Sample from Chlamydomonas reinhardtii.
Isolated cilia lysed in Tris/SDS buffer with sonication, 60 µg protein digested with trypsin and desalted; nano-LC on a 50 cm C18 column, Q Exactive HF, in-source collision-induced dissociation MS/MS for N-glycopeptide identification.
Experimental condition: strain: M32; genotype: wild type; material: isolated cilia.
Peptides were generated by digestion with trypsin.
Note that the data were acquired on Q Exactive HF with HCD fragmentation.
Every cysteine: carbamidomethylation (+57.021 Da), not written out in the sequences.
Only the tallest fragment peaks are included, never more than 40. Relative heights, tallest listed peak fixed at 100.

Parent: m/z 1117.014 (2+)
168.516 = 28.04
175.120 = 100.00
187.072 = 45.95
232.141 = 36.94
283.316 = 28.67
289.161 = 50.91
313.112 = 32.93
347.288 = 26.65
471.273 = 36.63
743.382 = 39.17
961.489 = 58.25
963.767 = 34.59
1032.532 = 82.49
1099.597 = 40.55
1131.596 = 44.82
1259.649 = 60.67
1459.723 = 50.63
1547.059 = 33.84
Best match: ESGGEGDAAAEGAVAAFAGGSPAAGR, probability 90%
Matched intensity: 71% | Backbone bonds with an ion: 9 of 25 | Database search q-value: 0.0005 | From protein: Uncharacterized protein (CHLRE_11g475600v5, A0A2K3D8B9) | Position in protein: 2708-2733 | Taxon: Chlamydomonas reinhardtii
Identified fragments:
ion	m/z
y1	175.120
int GE	187.072
y2	232.141
b4-H2O	313.112
y5	471.273
y9	743.382
y11	961.489
y12	1032.532
y13	1131.596
y15	1259.649
y17	1459.723